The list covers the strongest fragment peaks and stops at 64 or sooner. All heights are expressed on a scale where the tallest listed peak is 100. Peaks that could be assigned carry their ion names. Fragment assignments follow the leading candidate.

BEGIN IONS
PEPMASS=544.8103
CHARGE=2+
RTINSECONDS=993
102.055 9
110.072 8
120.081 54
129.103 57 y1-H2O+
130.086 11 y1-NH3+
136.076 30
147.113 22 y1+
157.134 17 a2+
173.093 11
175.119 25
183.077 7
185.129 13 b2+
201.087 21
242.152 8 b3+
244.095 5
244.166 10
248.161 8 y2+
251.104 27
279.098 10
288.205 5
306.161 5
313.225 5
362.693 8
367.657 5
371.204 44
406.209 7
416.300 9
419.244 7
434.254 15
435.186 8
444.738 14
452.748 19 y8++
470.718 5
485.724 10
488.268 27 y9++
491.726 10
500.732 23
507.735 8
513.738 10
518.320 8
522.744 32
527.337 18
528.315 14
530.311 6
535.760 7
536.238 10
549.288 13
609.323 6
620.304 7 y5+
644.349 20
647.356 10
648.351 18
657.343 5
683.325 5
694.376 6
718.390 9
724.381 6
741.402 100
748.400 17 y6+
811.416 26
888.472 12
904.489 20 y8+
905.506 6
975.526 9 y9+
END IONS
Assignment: LAGVKDAWTK
Probability: 0.99
Modifications: none | Elemental formula: C50H81N13O14 | Theoretical neutral mass: 1087.6026 Da | Mass error: +3.2 ppm | Share of listed intensity explained: 24% | Backbone bonds with an ion: 7 of 9 | Protein match: Small ribosomal subunit protein uS5 (rps5, Q6LXD3) | Location: 173-182 | Precursor neutral mass: 1087.606 Da | Cleavage: one end was not made by the enzyme

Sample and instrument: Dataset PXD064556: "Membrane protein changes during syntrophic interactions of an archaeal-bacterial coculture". Organisms in this study: Nitratidesulfovibrio vulgaris str. Hildenborough and Methanococcus maripaludis S2. Enzymatic digestion was performed using trypsin. These are HCD spectra acquired on Orbitrap Exploris 480.